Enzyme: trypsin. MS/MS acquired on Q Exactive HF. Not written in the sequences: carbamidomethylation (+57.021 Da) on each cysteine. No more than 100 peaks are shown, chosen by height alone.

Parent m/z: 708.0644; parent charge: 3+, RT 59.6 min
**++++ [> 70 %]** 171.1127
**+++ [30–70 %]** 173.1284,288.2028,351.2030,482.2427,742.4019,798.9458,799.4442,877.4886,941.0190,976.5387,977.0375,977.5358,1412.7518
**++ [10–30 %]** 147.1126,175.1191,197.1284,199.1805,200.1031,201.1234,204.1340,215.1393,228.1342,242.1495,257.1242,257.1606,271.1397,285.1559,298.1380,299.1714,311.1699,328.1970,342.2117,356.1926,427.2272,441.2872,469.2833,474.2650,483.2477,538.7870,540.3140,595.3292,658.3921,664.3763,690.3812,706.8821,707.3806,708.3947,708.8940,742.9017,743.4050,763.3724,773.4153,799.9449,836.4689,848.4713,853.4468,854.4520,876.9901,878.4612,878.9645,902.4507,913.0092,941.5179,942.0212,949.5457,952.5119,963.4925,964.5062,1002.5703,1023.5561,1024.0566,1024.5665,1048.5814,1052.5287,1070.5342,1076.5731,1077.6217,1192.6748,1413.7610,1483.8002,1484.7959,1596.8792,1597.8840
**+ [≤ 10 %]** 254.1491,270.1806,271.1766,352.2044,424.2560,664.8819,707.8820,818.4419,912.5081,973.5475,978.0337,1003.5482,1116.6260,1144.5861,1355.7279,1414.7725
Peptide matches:
#1 AVAGAGVLAGYDKLQLIMFGK, probability 99%
Molecular formula: C98H160N24O26S | Share of listed intensity explained: 57% | Cleavages seen: 17 of 20 | Neutral mass: 2121.171 Da | Order taken from the database: A1-V2, D12-K13, Q15-L16
Identified fragments:
147.1126	y1
204.1340	y2
351.2030	y3
482.2427	y4
595.3292	y5
836.4689	y7
949.5457	y8
1192.6748	y10
1355.7279	y11
1412.7518	y12
1483.8002	y13
742.4019	y13++
1596.8792	y14
798.9458	y14++
848.4713	y15++
876.9901	y16++
912.5081	y17++
941.0190	y18++
976.5387	y19++
171.1127	b2
242.1495	b3
299.1714	b4
427.2272	b6
271.1766	a4
200.1031	int. AGA
228.1342	int. VAG
257.1242	int. AGAG
270.1806	int. GVL
285.1559	int. GAGV
352.2044	y3 isotope
483.2477	y4 isotope
742.9017	y13++ isotope
743.4050	y13++ 2nd isotope
799.4442	y14++ isotope
799.9449	y14++ 2nd isotope
877.4886	y16++ isotope
913.0092	y17++ isotope
941.5179	y18++ isotope
942.0212	y18++ 2nd isotope
977.0375	y19++ isotope
977.5358	y19++ 2nd isotope
978.0337	y19++ 3rd isotope
1413.7610	y12 isotope
1414.7725	y12 2nd isotope
1484.7959	y13 isotope
1597.8840	y14 isotope